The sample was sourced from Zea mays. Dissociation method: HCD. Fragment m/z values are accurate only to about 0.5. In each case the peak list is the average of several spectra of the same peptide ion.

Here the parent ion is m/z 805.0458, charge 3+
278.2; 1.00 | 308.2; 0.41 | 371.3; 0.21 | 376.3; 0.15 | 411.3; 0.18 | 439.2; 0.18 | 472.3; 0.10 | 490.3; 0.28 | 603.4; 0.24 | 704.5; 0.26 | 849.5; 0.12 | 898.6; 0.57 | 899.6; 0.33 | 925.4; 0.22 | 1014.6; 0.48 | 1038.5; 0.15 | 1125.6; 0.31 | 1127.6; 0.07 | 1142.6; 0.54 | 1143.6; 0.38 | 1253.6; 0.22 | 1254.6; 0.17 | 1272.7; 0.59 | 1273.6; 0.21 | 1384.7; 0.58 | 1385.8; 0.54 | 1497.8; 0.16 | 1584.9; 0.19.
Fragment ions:
m/z 704.5: y6
m/z 898.6: y8
m/z 1384.7: y12
m/z 1497.8: y13
m/z 1584.9: y14
m/z 278.2: b2
m/z 849.5: y15-H2O^2
m/z 1142.6: y10 or b10
m/z 1253.6: b11-H2O or y11-H2O
m/z 899.6: y8 M+1
m/z 1385.8: y12 M+1
Proposed peptide: NYISYGMSLLEEN[+0.9840]GHDEISIK
Probability correct: 90%
Runners-up: none
Formula: C105H161N25O38S
Theoretical neutral mass: 2412.1155 Da
Matched intensity: 51%
Cleavages seen: 6 of 20
Residues whose order the peaks leave open: N1-Y2, I3-M7, L10-N13, G14-H15, D16-K21